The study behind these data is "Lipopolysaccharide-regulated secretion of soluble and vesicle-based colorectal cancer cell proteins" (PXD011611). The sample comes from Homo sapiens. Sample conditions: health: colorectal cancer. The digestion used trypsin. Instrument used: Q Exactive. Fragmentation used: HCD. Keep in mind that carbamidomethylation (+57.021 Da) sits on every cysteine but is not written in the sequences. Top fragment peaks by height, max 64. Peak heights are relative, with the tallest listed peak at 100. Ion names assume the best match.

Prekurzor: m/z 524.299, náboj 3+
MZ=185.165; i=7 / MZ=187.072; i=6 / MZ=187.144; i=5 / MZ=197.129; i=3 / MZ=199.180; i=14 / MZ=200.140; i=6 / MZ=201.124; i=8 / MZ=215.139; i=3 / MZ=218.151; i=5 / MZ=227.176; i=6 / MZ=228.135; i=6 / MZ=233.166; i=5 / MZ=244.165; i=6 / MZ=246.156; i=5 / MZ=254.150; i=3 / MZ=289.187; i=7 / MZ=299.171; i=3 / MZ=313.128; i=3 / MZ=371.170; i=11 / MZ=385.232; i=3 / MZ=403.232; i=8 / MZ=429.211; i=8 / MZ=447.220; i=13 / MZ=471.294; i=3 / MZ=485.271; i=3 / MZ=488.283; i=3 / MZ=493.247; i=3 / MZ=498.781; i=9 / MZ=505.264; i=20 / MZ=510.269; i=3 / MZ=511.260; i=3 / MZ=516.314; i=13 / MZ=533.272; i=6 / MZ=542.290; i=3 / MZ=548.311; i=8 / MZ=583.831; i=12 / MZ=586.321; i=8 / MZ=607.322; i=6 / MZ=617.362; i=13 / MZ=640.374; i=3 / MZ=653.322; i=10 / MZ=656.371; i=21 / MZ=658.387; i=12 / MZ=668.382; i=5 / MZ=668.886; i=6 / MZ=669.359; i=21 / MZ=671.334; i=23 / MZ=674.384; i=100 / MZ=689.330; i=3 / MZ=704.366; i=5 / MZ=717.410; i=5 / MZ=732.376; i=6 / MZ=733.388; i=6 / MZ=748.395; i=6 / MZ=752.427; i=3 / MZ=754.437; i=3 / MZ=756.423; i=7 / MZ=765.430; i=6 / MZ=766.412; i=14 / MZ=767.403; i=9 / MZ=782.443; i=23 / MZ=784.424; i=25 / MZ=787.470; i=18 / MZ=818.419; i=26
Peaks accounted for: y2 +AK = 218.151; y3 +A = 289.187; y4 +N = 403.232; y5 +L = 516.314; y6 +T = 617.362; y7 +G = 674.384; y8 +I = 787.470; b4 = 485.271; b5 +G = 542.290; b6 +E = 671.334; b7 +L = 784.424; y2-18 = 200.140; y2-17 = 201.124; y7-18 = 656.371; y8-18^2 = 385.232; b6-18 = 653.322; b7-18 = 766.412; b7-17 = 767.403; b14-17^2 = 704.366; a7 = 756.423; internal GE = 187.072; internal TL-28 = 187.144; internal TL-18 = 197.129; internal LI-28 = 199.180; internal TL = 215.139; internal LI = 227.176; internal LN = 228.135; internal LNA = 299.171
Proposed peptide: (fo)-KQSLGELIGTLNAAK [35%] or KQS(fo)LGELIGTLNAAK [30%] or K(fo)QSLGELIGTLNAAK [20%]
Too few site-determining ions to place the modification firmly.